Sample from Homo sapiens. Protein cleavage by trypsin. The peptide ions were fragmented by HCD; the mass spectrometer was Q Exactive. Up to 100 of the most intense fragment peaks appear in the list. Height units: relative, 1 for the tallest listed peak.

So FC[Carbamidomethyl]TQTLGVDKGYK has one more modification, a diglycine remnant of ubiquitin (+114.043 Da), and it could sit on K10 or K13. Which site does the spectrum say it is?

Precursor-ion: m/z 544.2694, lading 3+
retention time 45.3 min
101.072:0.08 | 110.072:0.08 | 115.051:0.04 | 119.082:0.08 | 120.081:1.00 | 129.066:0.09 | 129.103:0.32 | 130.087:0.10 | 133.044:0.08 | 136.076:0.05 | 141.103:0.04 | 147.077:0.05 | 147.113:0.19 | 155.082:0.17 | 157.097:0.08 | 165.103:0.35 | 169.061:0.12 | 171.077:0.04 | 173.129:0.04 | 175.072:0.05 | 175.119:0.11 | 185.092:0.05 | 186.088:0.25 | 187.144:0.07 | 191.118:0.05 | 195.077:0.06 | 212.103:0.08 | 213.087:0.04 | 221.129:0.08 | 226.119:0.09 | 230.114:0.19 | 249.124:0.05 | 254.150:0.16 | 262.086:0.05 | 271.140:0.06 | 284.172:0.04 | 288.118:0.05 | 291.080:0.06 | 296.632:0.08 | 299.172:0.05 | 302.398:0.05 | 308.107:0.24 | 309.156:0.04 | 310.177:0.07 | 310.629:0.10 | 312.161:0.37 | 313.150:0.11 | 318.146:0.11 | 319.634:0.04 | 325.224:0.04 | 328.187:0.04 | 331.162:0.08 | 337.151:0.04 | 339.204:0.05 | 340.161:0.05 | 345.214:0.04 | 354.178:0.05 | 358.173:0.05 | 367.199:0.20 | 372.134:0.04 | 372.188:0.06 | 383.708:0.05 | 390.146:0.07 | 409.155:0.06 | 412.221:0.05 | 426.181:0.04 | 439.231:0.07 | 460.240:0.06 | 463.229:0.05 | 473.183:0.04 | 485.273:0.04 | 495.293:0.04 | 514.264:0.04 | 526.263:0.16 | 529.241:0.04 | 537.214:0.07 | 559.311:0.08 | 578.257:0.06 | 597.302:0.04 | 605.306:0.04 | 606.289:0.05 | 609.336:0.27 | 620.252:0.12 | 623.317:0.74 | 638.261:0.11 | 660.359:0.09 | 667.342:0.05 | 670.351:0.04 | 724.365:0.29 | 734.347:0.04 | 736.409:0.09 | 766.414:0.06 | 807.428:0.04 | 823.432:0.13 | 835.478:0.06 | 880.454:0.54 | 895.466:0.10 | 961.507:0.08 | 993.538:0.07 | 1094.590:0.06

With the modification on K10 there is a fit to y1 at 147.113, y2 at 310.177 and y3 at 367.199; with it on K13 there is not. It sits on K10: FC[Carbamidomethyl]TQTLGVDK[GG]GYK.

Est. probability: 99%
Ion assignments:
  101.072 imm(Q)
  120.081 imm(F)
  129.103 y1-H2O
  130.087 y1-NH3
  133.044 imm(C(cam))
  136.076 imm(Y)
  147.077 y2-NH3^2
  147.113 y1
  308.107 b2
  310.177 y2
  313.150 internal-TQT-H2O
  331.162 internal-TQT
  367.199 y3
  372.134 internal-C[Carbamidomethyl]TQ-H2O
  390.146 internal-C[Carbamidomethyl]TQ
  409.155 b3
  412.221 y6^2
  463.229 internal-K[GG]GY
  514.264 internal-GVDK[GG]
  537.214 b4
  578.257 internal-DK[GG]GY
  609.336 y4
  620.252 b5-H2O
  638.261 b5
  724.365 y5
  823.432 y6
  880.454 y7
  993.538 y8
  1094.590 y9